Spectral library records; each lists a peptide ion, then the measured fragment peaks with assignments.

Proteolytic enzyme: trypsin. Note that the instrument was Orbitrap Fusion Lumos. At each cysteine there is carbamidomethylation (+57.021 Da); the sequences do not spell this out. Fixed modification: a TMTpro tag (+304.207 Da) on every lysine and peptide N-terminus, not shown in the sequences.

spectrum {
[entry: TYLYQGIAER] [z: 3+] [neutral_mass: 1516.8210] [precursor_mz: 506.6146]
mass|relative abundance|Ion
136.076|96|immonium Y
175.119|19|y1
201.086|8|internal AE
226.813|23|
226.830|24|
230.170|5|
242.150|4|internal GIA
282.145|4|
283.651|4|
287.135|8|y2-17
292.130|11|internal YQ
299.172|5|internal QGI
301.059|8|
304.161|5|y2
305.215|7|intact tag
328.180|10|y6-18^2
357.179|7|
358.172|8|y3-17
375.198|21|y3
376.251|9|
388.254|5|
402.981|7|
406.262|44|b1
418.995|8|
419.259|5|
420.992|23|
447.288|4|
451.321|10|
488.282|10|y4
541.330|19|a2
545.303|78|y5
551.315|11|b2-18
569.325|100|b2
612.347|3|
654.414|19|a3
655.352|6|y6-18
656.335|26|y6-17
673.363|35|y6
682.409|84|b3
797.528|3|
802.387|3|
817.476|4|a4
823.707|3|
835.434|3|
836.428|14|y7
845.473|11|b4
1155.960|3|
}
Certainty: high, 99%

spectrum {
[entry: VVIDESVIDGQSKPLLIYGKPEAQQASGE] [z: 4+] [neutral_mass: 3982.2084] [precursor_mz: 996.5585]
mass|relative abundance|Ion
205.082|8|y2
211.144|7|internal PL
226.815|43|
226.832|14|
227.103|6|internal PE
230.170|6|
292.114|9|y3
305.214|23|intact tag
314.098|11|
324.227|11|internal PLL
328.161|5|internal AQQ
366.234|7|
388.288|31|
404.282|22|b1
426.198|10|internal PEAQ
465.266|17|
473.199|8|y5-18
474.272|14|
490.330|13|internal GK
502.330|16|internal SK-18
503.351|17|b2
514.800|26|
520.341|7|internal SK
554.254|8|internal PEAQQ
616.435|26|b3
625.294|8|internal PEAQQA
653.393|14|internal YGK
687.410|8|
705.422|6|internal GQSK
712.319|5|
731.463|25|b4
766.474|8|internal IYGK
802.434|8|
820.450|7|
860.501|11|b5
897.560|8|
916.398|41|y9
929.527|33|b6-18
947.535|26|b6
981.563|20|b13-17^2
990.068|43|b13^2
1014.277|11|
1023.278|27|b20^3
1023.612|100|
1028.593|10|b7-18
1046.600|24|b7
1089.692|10|
1095.638|17|
1122.661|8|
1151.678|16|b16^2
1159.687|10|b8
1165.348|5|
1208.036|6|
1208.221|12|b17^2
1274.726|8|b9
1290.244|6|
1327.292|5|
1405.723|6|y11
1454.340|8|
1456.350|5|
1568.782|5|y12
1569.791|8|y12 iso1
2981.501|10|
3337.623|6|
}
Certainty: high, 99%

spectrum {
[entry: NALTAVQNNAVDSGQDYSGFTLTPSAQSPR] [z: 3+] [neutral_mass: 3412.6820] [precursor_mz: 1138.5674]
mass|relative abundance|Ion
111.557|3|
119.272|3|
186.087|3|internal NA
186.359|3|
226.822|59|
231.771|3|
237.013|3|
272.172|9|y2
300.130|6|internal NNA
359.203|13|y3
360.059|3|
379.231|12|
388.145|7|internal DSGQ
388.236|5|
419.258|8|b1
435.572|3|
462.344|3|
487.262|8|y4
490.293|10|b2
522.437|3|
575.383|3|a3
603.379|25|b3
607.328|6|
607.820|5|
615.842|9|
642.846|7|
651.360|30|
704.426|25|b4
724.379|6|y7-18
725.356|7|y7-17
742.382|100|y7
757.455|9|b5-18
775.463|43|b5
799.404|7|
843.428|45|y8
874.529|46|b6
894.657|3|
956.516|13|y9
1002.591|21|b7
1018.705|3|
1057.557|20|y10
1116.630|10|b8
1204.623|3|y11
1230.675|11|b9
1261.650|10|y12
1301.709|10|b10
1348.677|17|y13
1383.759|4|b11-17
1400.777|8|b11
1511.756|7|y14
1515.808|4|b12
1626.773|7|y15
1804.927|4|
1812.867|5|
2339.576|6|
2340.003|4|
2948.135|4|
2981.948|11|
3140.827|4|
}
Certainty: high, 99%

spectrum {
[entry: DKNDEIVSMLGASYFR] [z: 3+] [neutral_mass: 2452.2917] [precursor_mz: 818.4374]
mass|relative abundance|Ion
175.119|13|y1
226.817|28|
226.832|6|
230.170|15|
233.181|6|
305.160|7|y2-17
305.214|5|intact tag
322.187|4|y2
420.242|23|b1
426.775|8|b2^2
468.222|5|y3-17
541.311|45|b4^2
572.281|7|y4
591.835|11|
605.831|69|b5^2
643.319|6|y5
648.376|13|
662.374|44|b6^2
700.340|29|y6
711.906|25|b7^2
746.416|21|b8-18^2
755.424|23|b8^2
755.925|27|b8^2 iso1
811.937|12|b9-18^2
813.425|22|y7
820.944|9|b9^2
905.998|5|b11^2
906.498|7|b11^2 iso1
920.478|7|
921.477|10|
925.488|4|
926.494|8|
944.468|14|y8
1017.537|11|y15^2
1018.037|24|y15^2 iso1
1031.496|52|y9
1049.526|6|
1055.536|7|
1070.505|6|
1075.553|13|
1130.562|36|y10
1146.586|35|
1147.085|100|
1149.088|51|
1243.647|16|y11
1261.674|4|
1372.689|31|y12
1373.692|33|y12 iso1
1475.702|6|
1478.704|5|
1479.711|6|
1481.698|8|
1482.695|8|
1487.716|6|y13
1601.760|7|y14
1873.931|7|
1878.946|5|
2060.981|4|
2070.013|4|
2131.016|9|
2132.023|21|
2140.045|13|
2142.031|8|
2143.050|14|
}
Certainty: high, 99%